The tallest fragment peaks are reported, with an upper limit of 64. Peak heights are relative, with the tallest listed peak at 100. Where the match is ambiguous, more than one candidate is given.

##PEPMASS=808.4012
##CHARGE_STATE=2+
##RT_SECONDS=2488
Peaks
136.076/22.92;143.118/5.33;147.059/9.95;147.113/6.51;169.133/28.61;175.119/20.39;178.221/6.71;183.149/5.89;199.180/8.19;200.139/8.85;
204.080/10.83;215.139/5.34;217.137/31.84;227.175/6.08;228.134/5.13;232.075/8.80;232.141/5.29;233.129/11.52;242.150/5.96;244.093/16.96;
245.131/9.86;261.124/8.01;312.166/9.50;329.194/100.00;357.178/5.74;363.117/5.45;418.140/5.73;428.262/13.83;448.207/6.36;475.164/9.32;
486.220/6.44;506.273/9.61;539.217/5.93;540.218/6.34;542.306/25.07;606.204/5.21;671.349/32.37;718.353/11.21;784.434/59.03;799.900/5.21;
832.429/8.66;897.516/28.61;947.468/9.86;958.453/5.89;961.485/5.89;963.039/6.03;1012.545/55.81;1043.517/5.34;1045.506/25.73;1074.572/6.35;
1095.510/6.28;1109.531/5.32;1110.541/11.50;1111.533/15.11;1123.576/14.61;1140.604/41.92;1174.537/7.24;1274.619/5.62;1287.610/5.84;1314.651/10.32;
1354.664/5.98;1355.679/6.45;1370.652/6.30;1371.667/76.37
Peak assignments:
175.119 y1
232.141 y2
329.194 y3
428.262 y4
542.306 y5
671.349 y6
784.434 y7
897.516 y8
1012.545 y9
1140.604 y10
1314.651 y11
1371.667 y12
245.131 b2
1287.610 b11
312.166 y3-NH3
1123.576 y10-NH3
217.137 a2
199.180 internal-IL-CO
204.080 internal-GC[+71.0371]-CO
227.175 internal-IL
232.075 internal-GC[+71.0371]
244.093 internal-QD
357.178 internal-QDI
363.117 internal-MGC[+71.0371]
418.140 internal-C[+71.0371]QD
475.164 internal-GC[+71.0371]QD
Ranking: {"LMGC[+71.0371]QDILENVPGR": "high"}
Chemical formula: C67H114N20O22S2
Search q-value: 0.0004
From protein: Serine/threonine-protein kinase N2 (PKN2, Q16513)
Protein positions: 335-348
Taxon: Homo sapiens
Neutral mass: 1614.788 Da
Order taken from the database: L1-M2

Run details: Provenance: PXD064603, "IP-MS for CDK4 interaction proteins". The biological material was derived from Homo sapiens. Experimental condition: strain: HEK-293T; material: cells; genotype: Flag-CDK4 overexpression; treatment: anti-Flag immunoprecipitation; time: 48 h after transfection; extract: Flag M2-agarose pull-down, SDS-PAGE. enzyme=trypsin. Precursors were fragmented using HCD; instrument: Orbitrap Fusion Lumos.